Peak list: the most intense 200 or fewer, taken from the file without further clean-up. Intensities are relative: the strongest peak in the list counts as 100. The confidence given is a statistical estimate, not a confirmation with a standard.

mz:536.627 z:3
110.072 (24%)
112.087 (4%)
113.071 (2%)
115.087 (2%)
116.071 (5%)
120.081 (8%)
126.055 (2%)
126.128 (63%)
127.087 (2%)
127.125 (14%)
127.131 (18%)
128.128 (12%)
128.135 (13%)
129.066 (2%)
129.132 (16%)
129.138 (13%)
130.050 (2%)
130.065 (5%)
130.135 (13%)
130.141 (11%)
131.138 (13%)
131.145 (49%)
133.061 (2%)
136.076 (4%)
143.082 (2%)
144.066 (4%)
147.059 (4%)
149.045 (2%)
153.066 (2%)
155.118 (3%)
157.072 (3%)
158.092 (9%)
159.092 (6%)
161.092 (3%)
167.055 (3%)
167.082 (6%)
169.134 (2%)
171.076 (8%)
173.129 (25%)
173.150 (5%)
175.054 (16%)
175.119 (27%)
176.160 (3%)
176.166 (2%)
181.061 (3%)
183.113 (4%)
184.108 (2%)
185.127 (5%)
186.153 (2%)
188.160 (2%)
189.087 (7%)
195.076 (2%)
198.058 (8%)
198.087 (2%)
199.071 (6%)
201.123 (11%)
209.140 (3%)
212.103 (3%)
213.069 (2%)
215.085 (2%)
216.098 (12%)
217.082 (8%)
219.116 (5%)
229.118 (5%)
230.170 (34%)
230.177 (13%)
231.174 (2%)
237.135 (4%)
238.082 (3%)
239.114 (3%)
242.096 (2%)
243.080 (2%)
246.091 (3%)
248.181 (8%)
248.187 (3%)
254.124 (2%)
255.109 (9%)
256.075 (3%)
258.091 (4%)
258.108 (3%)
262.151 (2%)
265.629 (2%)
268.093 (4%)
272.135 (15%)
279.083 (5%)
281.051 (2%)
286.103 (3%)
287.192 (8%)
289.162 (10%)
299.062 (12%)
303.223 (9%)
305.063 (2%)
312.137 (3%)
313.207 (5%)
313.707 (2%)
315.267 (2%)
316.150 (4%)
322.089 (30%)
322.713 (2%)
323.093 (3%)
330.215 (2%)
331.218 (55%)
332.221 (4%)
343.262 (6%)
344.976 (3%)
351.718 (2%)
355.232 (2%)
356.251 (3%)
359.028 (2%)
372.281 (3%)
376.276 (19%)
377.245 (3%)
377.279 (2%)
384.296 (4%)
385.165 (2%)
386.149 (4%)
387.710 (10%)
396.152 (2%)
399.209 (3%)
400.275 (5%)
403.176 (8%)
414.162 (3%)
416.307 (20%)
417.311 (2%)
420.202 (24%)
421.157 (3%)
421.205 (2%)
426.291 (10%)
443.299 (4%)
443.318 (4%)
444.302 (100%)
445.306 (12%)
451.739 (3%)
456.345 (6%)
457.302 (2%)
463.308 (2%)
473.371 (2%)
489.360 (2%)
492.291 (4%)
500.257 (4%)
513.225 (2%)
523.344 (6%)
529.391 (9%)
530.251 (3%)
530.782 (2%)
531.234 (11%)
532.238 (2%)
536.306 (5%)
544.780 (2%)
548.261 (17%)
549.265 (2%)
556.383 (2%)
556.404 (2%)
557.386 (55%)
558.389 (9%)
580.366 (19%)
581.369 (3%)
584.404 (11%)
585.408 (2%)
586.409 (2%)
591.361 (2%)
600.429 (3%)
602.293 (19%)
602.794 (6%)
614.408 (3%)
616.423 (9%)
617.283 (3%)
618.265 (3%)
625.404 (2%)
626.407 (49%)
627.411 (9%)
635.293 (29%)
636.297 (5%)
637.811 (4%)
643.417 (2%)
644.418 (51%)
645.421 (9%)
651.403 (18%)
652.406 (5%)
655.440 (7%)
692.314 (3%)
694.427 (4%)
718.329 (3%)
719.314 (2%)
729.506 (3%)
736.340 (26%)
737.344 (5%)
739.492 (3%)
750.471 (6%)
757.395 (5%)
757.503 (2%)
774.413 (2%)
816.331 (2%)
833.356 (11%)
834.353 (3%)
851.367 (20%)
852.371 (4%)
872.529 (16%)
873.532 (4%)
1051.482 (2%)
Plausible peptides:
#1 (tmt)-TIISLDTSQMNR | 99%
PTMs: a TMT 6/10/11-plex tag on the N-terminus | Molecular formula: C64[13C]4H119N18[15N]O23S | Calculated monoisotopic mass: 1606.8551 Da | Matched intensity: 65% | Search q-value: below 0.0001 | From protein: Alkyldihydroxyacetonephosphate synthase, peroxisomal (AGPS, O00116) | Protein's organism: Homo sapiens | Measured neutral mass: 1606.859 Da
Annotation: [(112.087, "imm. R-NH3"), (126.128, "reporter ion"), (127.125, "reporter ion"), (127.131, "reporter ion"), (128.128, "reporter ion"), (128.135, "reporter ion"), (129.132, "reporter ion"), (129.138, "reporter ion"), (130.135, "reporter ion"), (130.141, "reporter ion"), (131.138, "reporter ion"), (131.145, "reporter ion"), (158.092, "y1-NH3+"), (161.092, "TS-CO internal"), (171.076, "TS-H2O internal"), (173.129, "IS-CO internal"), (175.119, "y1+"), (183.113, "IS-H2O internal"), (189.087, "TS internal"), (198.087, "SQ-H2O internal"), (199.071, "DT-H2O internal"), (201.123, "IS internal"), (216.098, "SQ internal"), (217.082, "DT internal"), (229.118, "LD internal"), (230.170, "intact tag"), (231.174, "intact tag M+1"), (246.091, "MN internal"), (272.135, "y2-NH3+"), (289.162, "y2+"), (303.223, "a1+"), (316.150, "SLD internal"), (331.218, "b1+"), (332.221, "b1+ M+1"), (403.176, "y3-NH3+"), (416.307, "a2+"), (417.311, "a2+ M+1"), (420.202, "y3+"), (421.205, "y3+ M+1"), (426.291, "b2-H2O+"), (444.302, "b2+"), (445.306, "b2+ M+1"), (529.391, "a3+"), (530.251, "y4-H2O+"), (531.234, "y4-NH3+"), (532.238, "y4-NH3+ M+1"), (548.261, "y4+"), (549.265, "y4+ M+1"), (557.386, "b3+"), (558.389, "b3+ M+1"), (616.423, "a4+"), (617.283, "y5-H2O+"), (618.265, "y5-NH3+"), (626.407, "b4-H2O+"), (627.411, "b4-H2O+ M+1"), (635.293, "y5+"), (636.297, "y5+ M+1"), (644.418, "b4+"), (645.421, "b4+ M+1"), (718.329, "y6-H2O+"), (719.314, "y6-NH3+"), (729.506, "a5+"), (736.340, "y6+"), (737.344, "y6+ M+1"), (739.492, "b5-H2O+"), (757.503, "b5+"), (833.356, "y7-H2O+"), (834.353, "y7-H2O+ M+1"), (851.367, "y7+"), (852.371, "y7+ M+1"), (872.529, "b6+"), (873.532, "b6+ M+1"), (1051.482, "y9+")]

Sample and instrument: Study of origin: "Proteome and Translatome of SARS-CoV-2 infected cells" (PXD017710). Taxon: Homo sapiens. Digestion enzyme: trypsin. Instrument: Q Exactive HF, HCD.